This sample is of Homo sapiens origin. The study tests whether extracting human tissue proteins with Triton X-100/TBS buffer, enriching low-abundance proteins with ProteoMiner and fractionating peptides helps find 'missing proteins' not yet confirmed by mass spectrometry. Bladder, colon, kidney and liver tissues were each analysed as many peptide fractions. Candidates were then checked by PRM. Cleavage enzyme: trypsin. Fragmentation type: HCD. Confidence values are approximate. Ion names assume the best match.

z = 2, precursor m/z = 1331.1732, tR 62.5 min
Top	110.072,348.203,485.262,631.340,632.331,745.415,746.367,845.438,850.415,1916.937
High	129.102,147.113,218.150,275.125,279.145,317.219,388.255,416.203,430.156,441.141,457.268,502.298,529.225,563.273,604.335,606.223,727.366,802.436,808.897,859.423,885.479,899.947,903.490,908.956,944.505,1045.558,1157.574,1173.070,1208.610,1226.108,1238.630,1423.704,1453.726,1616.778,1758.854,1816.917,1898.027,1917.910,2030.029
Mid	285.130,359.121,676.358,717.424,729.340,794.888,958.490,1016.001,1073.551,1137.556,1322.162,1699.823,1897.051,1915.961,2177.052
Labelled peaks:
147.113: y1 +K
218.150: y2 +A
317.219: y3 +V
388.255: y4 +A
502.298: y5 +N
631.340: y6 +E
746.367: y7 +D
845.438: y8 +V
944.505: y9 +V
1045.558: y10 +T
1208.610: y11 +Y
1423.704: y13 +SQ
1758.854: y16 +STF
1916.937: y18 +GT
2030.029: y19 +L
2177.052: y20 +F
1157.574: y21++ +H
1226.108: y22++ +H
348.203: b3 +PIH
485.262: b4 +H
632.331: b5 +F
745.415: b6 +L
802.436: b7 +G
903.490: b8 +T
1238.630: b11 +STF
1453.726: b13 +SQ
727.366: b13++
1616.778: b14 +Y
808.897: b14++
859.423: b15++ +T
1816.917: b16 +V
908.956: b16++
1915.961: b17 +V
958.490: b17++
1016.001: b18++ +D
1137.556: b20++ +EN
1173.070: b21++ +A
129.102: y1-H2O
729.340: y7-NH3
885.479: b8-H2O
1073.551: b10-H2O
1699.823: b15-H2O
850.415: b15-H2O++
899.947: b16-H2O++
457.268: a4
604.335: a5
717.424: a6
1322.162: precursor-H2O++
275.125: internal-HH
359.121: internal-DEN
430.156: internal-DENA
110.072: Imm-H
Putative peptide: PIHHFLGTSTFSQYTVVDENAVAK
Assignment confidence: 99%
Also possible: -
Mods: none | Molecular formula: C121H181N31O37 | Calculated monoisotopic mass: 2660.3235 Da | From protein: All-trans-retinol dehydrogenase [NAD(+)] ADH1B (ADH1B, P00325) | Residues: 137-160 | Species: Homo sapiens | Order not fixed by the main ion series: P1-I2, S9-F11, S12-Q13